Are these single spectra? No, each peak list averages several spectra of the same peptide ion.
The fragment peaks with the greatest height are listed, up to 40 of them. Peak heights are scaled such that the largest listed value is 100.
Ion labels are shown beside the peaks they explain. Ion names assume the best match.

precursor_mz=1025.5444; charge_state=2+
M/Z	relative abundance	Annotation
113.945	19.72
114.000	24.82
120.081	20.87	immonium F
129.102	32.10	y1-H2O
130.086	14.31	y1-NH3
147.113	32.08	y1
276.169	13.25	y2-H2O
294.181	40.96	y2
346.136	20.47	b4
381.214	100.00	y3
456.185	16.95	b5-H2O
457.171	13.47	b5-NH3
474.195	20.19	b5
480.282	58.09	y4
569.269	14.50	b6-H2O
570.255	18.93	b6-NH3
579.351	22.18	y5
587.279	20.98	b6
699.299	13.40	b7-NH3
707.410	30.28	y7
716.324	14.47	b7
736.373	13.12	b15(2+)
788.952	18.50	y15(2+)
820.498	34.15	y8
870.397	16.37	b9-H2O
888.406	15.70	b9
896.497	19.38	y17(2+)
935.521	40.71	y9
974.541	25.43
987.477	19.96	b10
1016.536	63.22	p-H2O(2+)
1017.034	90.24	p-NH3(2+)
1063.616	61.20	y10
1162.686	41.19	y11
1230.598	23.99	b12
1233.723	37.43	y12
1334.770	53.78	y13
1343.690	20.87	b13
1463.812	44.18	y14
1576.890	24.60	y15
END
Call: GSNSQLETAVKDLGAVVSFK, 99%
Molecular formula: C89H148N24O31
Matched intensity: 94%

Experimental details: This one is from Escherichia coli. Method used for fragmentation: HCD.